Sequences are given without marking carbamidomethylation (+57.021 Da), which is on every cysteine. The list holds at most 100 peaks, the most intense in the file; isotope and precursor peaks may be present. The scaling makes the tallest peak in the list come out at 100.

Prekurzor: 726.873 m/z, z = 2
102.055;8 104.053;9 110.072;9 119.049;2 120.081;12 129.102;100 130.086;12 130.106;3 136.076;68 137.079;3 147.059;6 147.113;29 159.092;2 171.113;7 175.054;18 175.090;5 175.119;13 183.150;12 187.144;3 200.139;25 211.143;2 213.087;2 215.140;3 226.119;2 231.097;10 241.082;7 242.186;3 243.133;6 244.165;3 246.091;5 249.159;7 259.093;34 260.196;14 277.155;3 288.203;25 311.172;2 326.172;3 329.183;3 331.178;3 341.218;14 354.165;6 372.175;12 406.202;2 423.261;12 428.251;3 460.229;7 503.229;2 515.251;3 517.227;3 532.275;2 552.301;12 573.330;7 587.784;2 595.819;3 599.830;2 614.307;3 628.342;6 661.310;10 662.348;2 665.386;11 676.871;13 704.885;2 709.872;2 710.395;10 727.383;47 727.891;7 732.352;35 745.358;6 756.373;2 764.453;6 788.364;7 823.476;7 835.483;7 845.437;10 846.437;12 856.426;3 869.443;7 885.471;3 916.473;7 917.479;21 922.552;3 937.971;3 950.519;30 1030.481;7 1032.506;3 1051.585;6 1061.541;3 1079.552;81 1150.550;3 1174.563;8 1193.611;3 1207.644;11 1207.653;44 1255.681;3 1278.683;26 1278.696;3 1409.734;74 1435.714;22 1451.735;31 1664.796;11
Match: [Carbamyl]-MAKEDAVIEYLK
Match confidence: probable, 85%
Chemical formula: C64H105N15O21S
Monoisotopic mass: 1451.7330 Da
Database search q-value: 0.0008
Source protein: FERM domain-containing protein (NEMVEDRAFT_v1g247943, A7SXF9)
Taxon: Nematostella vectensis
Precursor neutral mass: 1451.731 Da
Annotated peaks: 102.055 imm. E, 104.053 imm. M, 129.102 y(1)-18, 130.086 y(1)-17, 130.106 y(1)-18 isotope, 136.076 imm. Y, 137.079 imm. Y isotope, 147.059 a(1), 147.113 y(1), 175.054 b(1), 242.186 y(2)-18, 246.091 b(2), 260.196 y(2), 311.172 int AKE-18, 329.183 int AKE, 423.261 y(3), 503.229 b(4), 552.301 y(4), 595.819 y(10)-17^2, 665.386 y(5), 764.453 y(6), 788.364 b(7), 835.483 y(7), 950.519 y(8), 1030.481 b(9), 1061.541 y(9)-18, 1079.552 y(9), 1207.653 y(10), 1278.696 y(11)

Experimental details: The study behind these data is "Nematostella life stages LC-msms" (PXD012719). Organism: Nematostella vectensis. Proteolysis: trypsin. Acquisition was done on Q Exactive. Fragment m/z values are singly charged equivalents where a charge could be assigned, and as recorded otherwise.